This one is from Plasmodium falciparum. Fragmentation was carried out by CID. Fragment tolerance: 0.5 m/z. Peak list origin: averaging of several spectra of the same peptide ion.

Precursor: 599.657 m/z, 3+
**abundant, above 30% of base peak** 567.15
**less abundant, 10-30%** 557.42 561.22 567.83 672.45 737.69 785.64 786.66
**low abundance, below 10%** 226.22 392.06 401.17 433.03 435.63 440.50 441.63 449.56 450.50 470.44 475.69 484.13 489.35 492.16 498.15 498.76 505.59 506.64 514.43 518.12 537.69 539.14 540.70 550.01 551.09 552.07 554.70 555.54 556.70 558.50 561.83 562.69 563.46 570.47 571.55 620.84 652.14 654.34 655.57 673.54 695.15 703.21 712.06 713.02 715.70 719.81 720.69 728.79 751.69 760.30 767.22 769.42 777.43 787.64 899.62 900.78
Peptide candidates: {"KPS[+79.9663]KYTLNLDSPLLK": "75%", "KPSKYT[+79.9663]LNLDSPLLK": "15%", "KPSKY[+79.9663]TLNLDSPLLK": "10%"}
Assigned peaks (best match):
b2: 226.22
y4: 470.44
b9-H3PO4^2: 514.43
y5: 557.42
y5 iso1: 558.50
b9^2: 563.46
parent-H3PO4^3: 567.15
b10^2: 620.84
y6: 672.45
y6 iso1: 673.54
b13-H3PO4^2: 720.69
y13-H3PO4^2: 737.69
b13^2: 769.42
y7: 785.64
y8: 899.62
y8 iso1: 900.78